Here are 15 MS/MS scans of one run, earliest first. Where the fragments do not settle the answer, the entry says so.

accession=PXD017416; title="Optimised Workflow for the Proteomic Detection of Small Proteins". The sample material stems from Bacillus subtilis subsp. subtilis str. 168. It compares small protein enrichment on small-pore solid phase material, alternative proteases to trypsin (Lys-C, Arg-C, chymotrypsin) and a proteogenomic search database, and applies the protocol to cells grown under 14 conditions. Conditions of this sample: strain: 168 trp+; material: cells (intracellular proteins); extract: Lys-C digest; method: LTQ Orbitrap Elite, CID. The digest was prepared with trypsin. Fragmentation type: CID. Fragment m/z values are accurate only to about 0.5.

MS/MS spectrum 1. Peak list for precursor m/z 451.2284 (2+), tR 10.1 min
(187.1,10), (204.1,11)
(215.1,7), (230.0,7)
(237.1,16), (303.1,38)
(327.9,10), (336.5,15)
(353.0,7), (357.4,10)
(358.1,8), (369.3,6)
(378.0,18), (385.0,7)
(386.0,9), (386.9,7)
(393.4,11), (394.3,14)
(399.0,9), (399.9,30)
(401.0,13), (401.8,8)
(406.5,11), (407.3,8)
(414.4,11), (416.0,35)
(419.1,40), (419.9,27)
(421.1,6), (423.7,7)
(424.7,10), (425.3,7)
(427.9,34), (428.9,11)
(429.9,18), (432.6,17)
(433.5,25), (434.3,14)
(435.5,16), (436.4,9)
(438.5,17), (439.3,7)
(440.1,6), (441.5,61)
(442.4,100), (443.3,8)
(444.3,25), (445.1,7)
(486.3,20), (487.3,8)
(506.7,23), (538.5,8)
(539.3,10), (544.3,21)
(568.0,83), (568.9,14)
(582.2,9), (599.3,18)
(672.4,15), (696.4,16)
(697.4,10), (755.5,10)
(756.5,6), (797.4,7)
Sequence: NDQQIRGA 99%
Modified residues: none; Precursor error: +1.0 ppm; From protein: Large ribosomal subunit protein uL1 (rplA, Q06797); Location: 55-62; Precursor neutral mass: 900.442 Da; Residues whose order the peaks leave open: G7-A8
Peak identities: 230.0 [b2] | 303.1 [y3] | 358.1 [b3] | 394.3 [y7++] | 442.4 [precursor-H2O++] | 486.3 [b4] | 487.3 [b4 iso1] | 544.3 [y5] | 582.2 [b5-NH3] | 599.3 [b5] | 672.4 [y6] | 755.5 [b6] | 756.5 [b6 iso1]

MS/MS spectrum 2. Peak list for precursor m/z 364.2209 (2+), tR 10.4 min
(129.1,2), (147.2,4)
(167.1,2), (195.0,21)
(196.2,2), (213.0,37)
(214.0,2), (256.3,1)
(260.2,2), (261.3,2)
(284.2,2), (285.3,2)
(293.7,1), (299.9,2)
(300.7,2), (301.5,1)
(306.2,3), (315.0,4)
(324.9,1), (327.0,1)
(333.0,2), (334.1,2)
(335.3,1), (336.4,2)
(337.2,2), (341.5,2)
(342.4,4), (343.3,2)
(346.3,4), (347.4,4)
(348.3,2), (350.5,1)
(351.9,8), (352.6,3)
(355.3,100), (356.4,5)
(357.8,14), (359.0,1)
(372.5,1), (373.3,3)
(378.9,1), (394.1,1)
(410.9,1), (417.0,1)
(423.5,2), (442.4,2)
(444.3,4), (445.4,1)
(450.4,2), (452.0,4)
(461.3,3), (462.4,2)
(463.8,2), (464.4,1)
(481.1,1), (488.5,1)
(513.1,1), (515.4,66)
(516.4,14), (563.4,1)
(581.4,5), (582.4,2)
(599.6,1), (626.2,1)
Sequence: LAVAPEK 45% / LVAAPEK 25%
Precursor neutral mass: 726.427 Da
Peak identities for the first candidate: 147.2 [y1] | 373.3 [y3] | 444.3 [y4] | 445.4 [y4 iso1] | 581.4 [b6] | 582.4 [b6 iso1]

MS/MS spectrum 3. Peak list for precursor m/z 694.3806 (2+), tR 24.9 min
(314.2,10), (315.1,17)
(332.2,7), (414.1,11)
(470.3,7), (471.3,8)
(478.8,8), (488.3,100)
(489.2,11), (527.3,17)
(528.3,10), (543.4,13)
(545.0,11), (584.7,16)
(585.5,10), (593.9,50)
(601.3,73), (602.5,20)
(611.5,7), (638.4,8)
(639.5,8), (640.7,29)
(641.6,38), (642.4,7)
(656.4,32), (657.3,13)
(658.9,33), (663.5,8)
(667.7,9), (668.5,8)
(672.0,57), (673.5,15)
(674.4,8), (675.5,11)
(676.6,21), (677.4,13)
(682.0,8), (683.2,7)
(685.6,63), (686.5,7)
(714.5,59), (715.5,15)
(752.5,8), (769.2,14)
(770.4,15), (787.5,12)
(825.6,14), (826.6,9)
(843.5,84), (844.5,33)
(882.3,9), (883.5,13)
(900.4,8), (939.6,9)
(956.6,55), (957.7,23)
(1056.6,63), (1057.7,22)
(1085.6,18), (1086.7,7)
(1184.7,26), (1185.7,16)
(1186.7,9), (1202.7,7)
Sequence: no reliable match
Precursor neutral mass: 1386.747 Da

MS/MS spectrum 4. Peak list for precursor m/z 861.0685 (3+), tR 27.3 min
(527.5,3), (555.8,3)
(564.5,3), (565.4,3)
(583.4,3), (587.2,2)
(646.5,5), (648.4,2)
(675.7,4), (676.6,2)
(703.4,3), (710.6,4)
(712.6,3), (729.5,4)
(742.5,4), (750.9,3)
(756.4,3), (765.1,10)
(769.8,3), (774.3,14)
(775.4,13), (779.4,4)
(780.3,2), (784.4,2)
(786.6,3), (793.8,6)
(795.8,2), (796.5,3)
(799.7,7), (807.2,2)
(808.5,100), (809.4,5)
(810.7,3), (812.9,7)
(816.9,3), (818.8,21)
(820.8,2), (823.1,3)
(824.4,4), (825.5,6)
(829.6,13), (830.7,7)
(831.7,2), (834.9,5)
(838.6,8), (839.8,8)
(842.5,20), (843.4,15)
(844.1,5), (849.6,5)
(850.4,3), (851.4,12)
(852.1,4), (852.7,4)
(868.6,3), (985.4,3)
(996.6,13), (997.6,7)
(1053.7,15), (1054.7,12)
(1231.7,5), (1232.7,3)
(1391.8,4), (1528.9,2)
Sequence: no reliable match
Precursor neutral mass: 2580.184 Da

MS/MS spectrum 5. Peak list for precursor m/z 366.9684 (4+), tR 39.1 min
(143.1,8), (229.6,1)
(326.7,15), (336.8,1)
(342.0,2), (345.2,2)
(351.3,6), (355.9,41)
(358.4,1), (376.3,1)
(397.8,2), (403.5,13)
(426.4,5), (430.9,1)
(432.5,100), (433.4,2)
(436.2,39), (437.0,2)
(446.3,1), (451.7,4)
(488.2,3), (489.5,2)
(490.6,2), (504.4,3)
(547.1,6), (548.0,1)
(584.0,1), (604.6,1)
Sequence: [Carbamidomethyl]-ISDDIIRHIVVK 65%
Precursor neutral mass: 1463.844 Da
Peak identities: 143.1 [a1] | 326.7 [y8+++] | 403.5 [y10+++] | 432.5 [y11+++ or y7++] | 436.2 [b7++] | 488.2 [b4] | 489.5 [y8++] | 504.4 [b8++] | 547.1 [y9++]

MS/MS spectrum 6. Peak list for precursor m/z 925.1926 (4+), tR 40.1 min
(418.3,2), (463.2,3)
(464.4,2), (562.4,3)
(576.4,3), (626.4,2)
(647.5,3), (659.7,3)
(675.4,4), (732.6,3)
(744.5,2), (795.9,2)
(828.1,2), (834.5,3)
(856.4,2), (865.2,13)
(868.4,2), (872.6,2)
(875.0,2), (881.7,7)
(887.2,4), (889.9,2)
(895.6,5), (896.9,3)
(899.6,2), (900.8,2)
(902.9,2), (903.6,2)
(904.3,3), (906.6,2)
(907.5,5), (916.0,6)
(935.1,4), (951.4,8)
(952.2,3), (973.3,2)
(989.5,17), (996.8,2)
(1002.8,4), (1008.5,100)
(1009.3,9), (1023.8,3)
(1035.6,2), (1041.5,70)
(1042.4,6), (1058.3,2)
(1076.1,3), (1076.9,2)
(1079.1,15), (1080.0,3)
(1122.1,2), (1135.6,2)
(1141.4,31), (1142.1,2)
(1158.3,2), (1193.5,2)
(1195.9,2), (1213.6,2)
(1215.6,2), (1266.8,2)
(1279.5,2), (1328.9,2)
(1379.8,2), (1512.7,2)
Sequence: IYGEIVGYGSTGDAYHITAPAQDGEGGARAMQ[Deamidated]EAIK 55% / IYGEIVGYGSTGDAYHITAPAQ[Deamidated]DGEGGARAMQEAIK 25%
Precursor neutral mass: 3696.741 Da
Peak identities for the first candidate: 463.2 [b4] | 576.4 [b5] | 675.4 [b6] | 732.6 [b7] | 895.6 [b8] | 951.4 [y19++] | 989.5 [y29+++] | 1008.5 [y20++ or y30+++] | 1041.5 [y31+++] | 1079.1 [y32+++] | 1141.4 [y34+++]

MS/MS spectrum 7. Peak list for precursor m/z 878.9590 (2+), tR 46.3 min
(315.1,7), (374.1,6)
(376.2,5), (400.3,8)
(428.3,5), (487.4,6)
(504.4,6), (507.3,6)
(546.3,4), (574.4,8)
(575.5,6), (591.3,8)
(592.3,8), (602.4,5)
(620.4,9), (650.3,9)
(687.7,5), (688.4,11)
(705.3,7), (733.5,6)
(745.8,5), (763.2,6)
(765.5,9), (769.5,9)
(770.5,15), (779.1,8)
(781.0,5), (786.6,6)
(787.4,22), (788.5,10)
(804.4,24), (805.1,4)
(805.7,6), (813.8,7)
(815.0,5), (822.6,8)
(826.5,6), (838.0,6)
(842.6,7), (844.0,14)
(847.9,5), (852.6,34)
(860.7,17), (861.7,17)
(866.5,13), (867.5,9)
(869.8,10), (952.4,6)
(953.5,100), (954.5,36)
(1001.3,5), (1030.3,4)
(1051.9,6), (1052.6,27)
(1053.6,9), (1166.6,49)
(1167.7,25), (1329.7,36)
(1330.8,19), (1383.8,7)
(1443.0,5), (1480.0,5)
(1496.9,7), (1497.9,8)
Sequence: no confident match
Precursor neutral mass: 1755.903 Da

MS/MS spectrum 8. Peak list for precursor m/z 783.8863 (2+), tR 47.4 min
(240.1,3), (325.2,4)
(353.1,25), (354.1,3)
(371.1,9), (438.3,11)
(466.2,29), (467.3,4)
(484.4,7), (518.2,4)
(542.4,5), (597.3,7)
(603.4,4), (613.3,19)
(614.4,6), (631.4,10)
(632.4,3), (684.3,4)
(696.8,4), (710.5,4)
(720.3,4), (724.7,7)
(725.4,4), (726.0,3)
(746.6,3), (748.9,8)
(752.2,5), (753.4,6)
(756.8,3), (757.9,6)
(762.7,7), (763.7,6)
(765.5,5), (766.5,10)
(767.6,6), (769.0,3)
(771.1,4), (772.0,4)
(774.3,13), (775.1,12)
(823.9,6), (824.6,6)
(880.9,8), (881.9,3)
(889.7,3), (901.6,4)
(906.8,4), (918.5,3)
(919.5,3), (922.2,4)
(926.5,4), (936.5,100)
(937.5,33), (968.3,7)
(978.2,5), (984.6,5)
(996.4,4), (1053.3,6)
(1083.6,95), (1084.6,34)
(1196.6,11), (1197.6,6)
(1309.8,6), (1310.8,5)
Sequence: EQLIFPEID[Carbamidomethyl]YDK 40% / EQLIFPEIDYD[Carbamidomethyl]K 35%
Precursor neutral mass: 1565.758 Da
Peak identities for the first candidate: 240.1 [b2-H2O] | 353.1 [b3-H2O] | 354.1 [b3-H2O iso1] | 371.1 [b3] | 466.2 [b4-H2O] | 484.4 [b4] | 542.4 [y8++] | 597.3 [y4] | 603.4 [a5] | 613.3 [b5-H2O] | 631.4 [b5] | 632.4 [b5 iso1] | 918.5 [y7-H2O] | 919.5 [y7-NH3] | 936.5 [y7] | 937.5 [y7 iso1] | 1083.6 [y8] | 1084.6 [y8 iso1] | 1196.6 [y9] | 1197.6 [y9 iso1] | 1309.8 [y10] | 1310.8 [y10 iso1]

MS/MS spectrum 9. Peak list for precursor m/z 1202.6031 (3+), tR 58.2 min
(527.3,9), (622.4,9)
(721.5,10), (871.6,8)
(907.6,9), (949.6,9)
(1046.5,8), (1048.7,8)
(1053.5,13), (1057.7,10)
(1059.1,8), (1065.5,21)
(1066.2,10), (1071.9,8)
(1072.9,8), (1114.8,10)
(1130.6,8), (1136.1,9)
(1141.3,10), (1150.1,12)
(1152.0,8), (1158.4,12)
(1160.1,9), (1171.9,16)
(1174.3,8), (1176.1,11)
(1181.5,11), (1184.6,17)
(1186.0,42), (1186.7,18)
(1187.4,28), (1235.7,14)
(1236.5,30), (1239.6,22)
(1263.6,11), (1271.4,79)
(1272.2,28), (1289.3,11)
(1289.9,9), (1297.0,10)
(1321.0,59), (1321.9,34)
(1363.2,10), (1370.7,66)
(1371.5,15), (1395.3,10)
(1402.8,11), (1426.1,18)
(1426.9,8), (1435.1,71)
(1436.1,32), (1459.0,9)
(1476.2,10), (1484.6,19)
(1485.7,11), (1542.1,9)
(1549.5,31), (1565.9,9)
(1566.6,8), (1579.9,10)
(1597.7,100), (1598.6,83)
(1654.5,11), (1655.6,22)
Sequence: ALNNPEVEVVAVNDLTDANM[Oxidation]LAHLLQYDSVHGK 90%
Modified residues: oxidation on M20; Precursor error: +1.2 ppm; From protein: Glyceraldehyde-3-phosphate dehydrogenase 1 (gapA, P09124); Location: 21-53; Precursor neutral mass: 3604.787 Da; Residues whose order the peaks leave open: A1-N3, P5-E6, A11-V12, N13-D14, L15-A18, N19-L24, L25-D28, S29-K33
Peak identities: 527.3 [y5] | 622.4 [b6-NH3] | 871.6 [y15++] | 1046.5 [y9] | 1048.7 [b10-NH3] | 1065.5 [b10 or y29+++] | 1071.9 [y19++] | 1186.0 [y21++] | 1235.7 [b12 or y22++] | 1271.4 [y23++] | 1321.0 [y24++] | 1370.7 [y25++] | 1435.1 [y26++] | 1484.6 [y27++] | 1597.7 [y29++] | 1654.5 [y30++]

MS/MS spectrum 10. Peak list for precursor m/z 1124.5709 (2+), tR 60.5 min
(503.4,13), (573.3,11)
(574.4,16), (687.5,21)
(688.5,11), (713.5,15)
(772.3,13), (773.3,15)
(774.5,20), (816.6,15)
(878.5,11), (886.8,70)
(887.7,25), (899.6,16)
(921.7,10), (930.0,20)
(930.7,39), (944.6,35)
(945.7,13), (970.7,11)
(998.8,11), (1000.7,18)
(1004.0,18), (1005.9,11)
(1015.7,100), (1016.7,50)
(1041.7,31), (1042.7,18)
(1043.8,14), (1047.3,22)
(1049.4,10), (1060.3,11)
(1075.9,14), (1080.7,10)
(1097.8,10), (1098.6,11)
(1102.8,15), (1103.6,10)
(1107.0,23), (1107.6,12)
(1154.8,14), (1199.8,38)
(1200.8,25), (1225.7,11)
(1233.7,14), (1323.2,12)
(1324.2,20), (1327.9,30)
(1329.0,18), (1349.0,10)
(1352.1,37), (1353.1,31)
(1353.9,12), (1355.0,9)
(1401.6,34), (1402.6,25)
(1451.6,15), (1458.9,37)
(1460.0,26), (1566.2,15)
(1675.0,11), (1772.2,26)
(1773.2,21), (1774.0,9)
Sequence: [Delta:H(2)C(2)]-ESFSPSEMQAIAQELASLRK 60%
Precursor neutral mass: 2247.127 Da
Peak identities: 503.4 [y4] | 574.4 [y5 or b5] | 687.5 [y6] | 688.5 [y6 iso1] | 772.3 [b7-H2O] | 816.6 [y7] | 886.8 [y16++] | 930.0 [y17++] | 944.6 [y8] | 945.7 [y8 iso1] | 1015.7 [y9] | 1016.7 [y9 iso1] | 1047.3 [y19++] | 1049.4 [b9] | 1199.8 [y11] | 1200.8 [y11 iso1] | 1233.7 [b11] | 1327.9 [y12] | 1329.0 [y12 iso1] | 1458.9 [y13] | 1460.0 [y13 iso1] | 1675.0 [y15] | 1772.2 [y16] | 1773.2 [y16 iso1]

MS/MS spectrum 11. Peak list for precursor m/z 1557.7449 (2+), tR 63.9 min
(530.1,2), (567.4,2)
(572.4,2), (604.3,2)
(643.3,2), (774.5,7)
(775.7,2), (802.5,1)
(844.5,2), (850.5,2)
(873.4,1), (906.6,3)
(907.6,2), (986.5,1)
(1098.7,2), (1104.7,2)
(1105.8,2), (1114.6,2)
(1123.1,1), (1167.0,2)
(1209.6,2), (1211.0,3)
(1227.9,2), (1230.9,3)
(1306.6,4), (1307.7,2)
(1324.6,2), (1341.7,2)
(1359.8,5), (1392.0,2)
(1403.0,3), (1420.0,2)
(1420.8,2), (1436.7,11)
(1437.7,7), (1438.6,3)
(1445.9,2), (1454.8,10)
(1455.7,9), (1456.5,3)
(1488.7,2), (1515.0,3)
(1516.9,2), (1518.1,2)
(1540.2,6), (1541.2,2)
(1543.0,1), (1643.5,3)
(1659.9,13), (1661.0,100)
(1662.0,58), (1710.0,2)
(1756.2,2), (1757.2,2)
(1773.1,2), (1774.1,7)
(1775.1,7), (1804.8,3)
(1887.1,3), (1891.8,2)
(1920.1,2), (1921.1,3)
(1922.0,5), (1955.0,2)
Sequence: AENYSLEVGSGSFIPGFEDQ[Deamidated]LVGLEAGAEK 70%
Precursor neutral mass: 3113.475 Da
Peak identities: 604.3 [y6] | 774.5 [y8] | 775.7 [y8 iso1] | 906.6 [b8] | 907.6 [b8 iso1] | 1230.9 [y12] | 1341.7 [b13] | 1359.8 [y13] | 1436.7 [b14-H2O] | 1454.8 [b14] | 1455.7 [b14 iso1] | 1661.0 [y16] | 1662.0 [y16 iso1] | 1774.1 [y17] | 1775.1 [y17 iso1] | 1921.1 [y18] | 1922.0 [y18 iso1]

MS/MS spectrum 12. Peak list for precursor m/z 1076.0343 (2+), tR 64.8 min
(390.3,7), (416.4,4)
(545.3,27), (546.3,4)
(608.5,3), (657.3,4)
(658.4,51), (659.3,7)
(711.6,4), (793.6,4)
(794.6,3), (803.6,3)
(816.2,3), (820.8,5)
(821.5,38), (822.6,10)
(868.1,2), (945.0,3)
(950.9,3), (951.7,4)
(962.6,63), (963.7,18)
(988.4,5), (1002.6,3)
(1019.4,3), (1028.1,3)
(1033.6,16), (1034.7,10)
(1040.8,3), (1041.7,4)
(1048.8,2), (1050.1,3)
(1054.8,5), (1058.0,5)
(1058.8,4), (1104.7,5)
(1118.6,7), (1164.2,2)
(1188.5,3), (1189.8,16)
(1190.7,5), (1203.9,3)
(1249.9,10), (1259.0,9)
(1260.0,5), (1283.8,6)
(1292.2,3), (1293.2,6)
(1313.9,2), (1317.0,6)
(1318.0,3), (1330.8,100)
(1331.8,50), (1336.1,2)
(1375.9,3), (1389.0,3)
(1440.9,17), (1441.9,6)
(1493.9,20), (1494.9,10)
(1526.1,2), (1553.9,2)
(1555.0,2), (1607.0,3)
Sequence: [Delta:H(2)C(2)]-IEFELYPEAAPGTVANFEK 40%
Precursor neutral mass: 2150.054 Da
Peak identities: 416.4 [b3] | 545.3 [b4] | 546.3 [b4 iso1] | 608.5 [y5] | 658.4 [b5] | 659.3 [b5 iso1] | 793.6 [a6] | 803.6 [b6-H2O] | 821.5 [b6] | 822.6 [b6 iso1] | 962.6 [y9] | 963.7 [y9 iso1] | 1033.6 [y10] | 1034.7 [y10 iso1] | 1104.7 [y11] | 1118.6 [b9] | 1189.8 [b10] | 1190.7 [b10 iso1] | 1330.8 [y13] | 1331.8 [y13 iso1] | 1493.9 [y14] | 1494.9 [y14 iso1] | 1607.0 [y15]

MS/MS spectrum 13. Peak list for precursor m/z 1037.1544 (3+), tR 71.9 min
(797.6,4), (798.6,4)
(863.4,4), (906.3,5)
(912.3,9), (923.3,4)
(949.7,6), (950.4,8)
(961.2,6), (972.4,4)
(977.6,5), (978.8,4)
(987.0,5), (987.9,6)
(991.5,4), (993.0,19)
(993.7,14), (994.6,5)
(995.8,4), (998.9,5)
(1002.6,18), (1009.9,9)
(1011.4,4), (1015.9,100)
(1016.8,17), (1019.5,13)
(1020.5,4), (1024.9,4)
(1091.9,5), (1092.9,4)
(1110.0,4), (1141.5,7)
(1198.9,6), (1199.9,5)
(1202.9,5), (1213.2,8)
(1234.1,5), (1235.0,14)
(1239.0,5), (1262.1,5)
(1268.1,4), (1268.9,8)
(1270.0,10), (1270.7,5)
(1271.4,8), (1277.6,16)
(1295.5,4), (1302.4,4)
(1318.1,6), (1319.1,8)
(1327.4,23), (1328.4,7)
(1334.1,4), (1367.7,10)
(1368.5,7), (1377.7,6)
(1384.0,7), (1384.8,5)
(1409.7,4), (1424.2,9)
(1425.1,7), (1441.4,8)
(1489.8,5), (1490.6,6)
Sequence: MPDLN[Deamidated]AADVEAAM[Oxidation]RMVEGTARSMGIVIED 55%
Precursor neutral mass: 3108.441 Da
Peak identities: 863.4 [y8] | 912.3 [b26+++] | 991.5 [y18++] | 993.0 [b28+++] | 993.7 [y28+++] | 1019.5 [y9] | 1020.5 [y9 iso1] | 1234.1 [y23++] | 1270.0 [y24++] | 1327.4 [y25++] | 1367.7 [b26++] | 1377.7 [y13] | 1424.2 [b27++] | 1441.4 [y27++] | 1489.8 [y28++]

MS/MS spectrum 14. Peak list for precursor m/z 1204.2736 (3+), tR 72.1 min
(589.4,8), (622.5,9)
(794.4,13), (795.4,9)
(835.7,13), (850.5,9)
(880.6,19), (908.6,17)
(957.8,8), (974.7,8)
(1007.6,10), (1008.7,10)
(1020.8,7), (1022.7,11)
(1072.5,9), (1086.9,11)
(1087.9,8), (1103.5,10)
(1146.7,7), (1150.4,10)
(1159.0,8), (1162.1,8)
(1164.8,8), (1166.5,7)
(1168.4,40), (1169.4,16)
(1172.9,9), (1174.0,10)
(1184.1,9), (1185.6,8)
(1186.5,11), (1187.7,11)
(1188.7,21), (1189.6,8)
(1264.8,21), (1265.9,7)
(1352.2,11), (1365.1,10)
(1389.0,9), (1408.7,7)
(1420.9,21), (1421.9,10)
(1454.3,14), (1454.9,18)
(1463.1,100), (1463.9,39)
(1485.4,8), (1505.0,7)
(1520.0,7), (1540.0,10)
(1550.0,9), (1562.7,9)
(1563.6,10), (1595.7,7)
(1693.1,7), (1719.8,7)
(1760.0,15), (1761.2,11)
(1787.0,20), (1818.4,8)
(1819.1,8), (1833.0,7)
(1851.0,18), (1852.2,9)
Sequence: ALDADSIPVN[Deamidated]FLHAIDGTPLEGVNELN[Deamidated]PLYC[Carbamidomethyl]LK 45% / ALDADSIPVNFLHAIDGTPLEGVNELN[Deamidated]PLYC[Carbamidomethyl]LK selected as M+1 20% / ALDADSIPVNFLHAIDGTPLEGVN[Deamidated]ELNPLYC[Carbamidomethyl]LK selected as M+1 5%
Precursor neutral mass: 3609.799 Da
Peak identities for the first candidate: 880.6 [y15++] | 908.6 [y7] | 1022.7 [b20-H2O++] | 1264.8 [y10] | 1265.9 [y10 iso1] | 1352.2 [b26++] | 1420.9 [y12] | 1421.9 [y12 iso1] | 1454.3 [y26-H2O++] | 1463.1 [y26++] | 1520.0 [y27++] | 1550.0 [y13] | 1563.6 [y28++] | 1760.0 [y15] | 1761.2 [y15 iso1]

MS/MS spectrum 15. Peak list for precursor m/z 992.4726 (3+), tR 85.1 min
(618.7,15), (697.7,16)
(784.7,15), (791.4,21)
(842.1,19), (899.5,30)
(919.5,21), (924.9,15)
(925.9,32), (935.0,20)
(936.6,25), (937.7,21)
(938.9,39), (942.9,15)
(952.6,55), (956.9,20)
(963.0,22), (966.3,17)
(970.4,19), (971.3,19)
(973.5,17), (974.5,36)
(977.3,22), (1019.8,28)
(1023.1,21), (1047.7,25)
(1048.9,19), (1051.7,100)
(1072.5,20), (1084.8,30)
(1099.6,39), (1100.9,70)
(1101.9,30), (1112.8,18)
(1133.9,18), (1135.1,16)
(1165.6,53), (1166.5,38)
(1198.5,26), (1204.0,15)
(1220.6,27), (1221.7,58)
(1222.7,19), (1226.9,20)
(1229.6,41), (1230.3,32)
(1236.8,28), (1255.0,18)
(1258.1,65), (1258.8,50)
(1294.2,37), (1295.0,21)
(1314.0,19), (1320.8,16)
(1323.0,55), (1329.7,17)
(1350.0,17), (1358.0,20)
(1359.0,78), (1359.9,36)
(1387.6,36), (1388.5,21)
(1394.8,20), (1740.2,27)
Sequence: [Carbamidomethyl]-GFGFIERENGDDVFVHFSAIQSDGFK 15% / GFGFIERENGDD[Carbamidomethyl]VFVHFSAIQSDGFK 10% / GFGFIERENGD[Carbamidomethyl]DVFVHFSAIQSDGFK 5% / GFGFIERE[Carbamidomethyl]NGDDVFVHFSAIQSDGFK 5%
Precursor neutral mass: 2974.396 Da
Peak identities for the first candidate: 791.4 [y14++] | 935.0 [y17++] | 938.9 [b16++] | 952.6 [y9] | 1099.6 [y10] | 1236.8 [y11] | 1358.0 [y24++] | 1394.8 [b12]